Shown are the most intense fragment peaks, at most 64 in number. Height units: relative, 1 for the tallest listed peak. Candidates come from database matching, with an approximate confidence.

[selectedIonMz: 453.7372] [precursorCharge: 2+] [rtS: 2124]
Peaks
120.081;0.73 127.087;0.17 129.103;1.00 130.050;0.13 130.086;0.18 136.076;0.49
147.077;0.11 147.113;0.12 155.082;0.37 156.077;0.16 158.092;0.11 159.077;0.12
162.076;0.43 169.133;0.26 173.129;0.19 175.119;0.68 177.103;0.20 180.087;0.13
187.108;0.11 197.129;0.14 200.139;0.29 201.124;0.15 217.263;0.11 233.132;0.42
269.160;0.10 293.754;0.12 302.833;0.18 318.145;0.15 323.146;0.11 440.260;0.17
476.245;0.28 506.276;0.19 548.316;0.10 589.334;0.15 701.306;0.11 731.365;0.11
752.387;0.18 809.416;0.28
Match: PGYLTAER - firm, 99%
Molecular formula: C40H63N11O13; Precursor mass error: -0.9 ppm; Explained intensity: 32%; Backbone bonds with an ion: 5 of 7; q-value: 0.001; Measured neutral mass: 905.460 Da; Residues the ladder does not order: T5-E7
Fragment matches: 127.087 = a2, 136.076 = immonium Y, 155.082 = b2, 158.092 = y1-NH3, 175.119 = y1, 318.145 = b3, 476.245 = y4, 589.334 = y5, 752.387 = y6, 809.416 = y7

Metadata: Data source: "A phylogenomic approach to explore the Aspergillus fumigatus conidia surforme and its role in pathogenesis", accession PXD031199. Conditions of this sample: material: conidial surface peptides (trypsin shaving); medium: potato dextrose agar. The digest was prepared with trypsin. The instrument in this experiment was Q Exactive HF.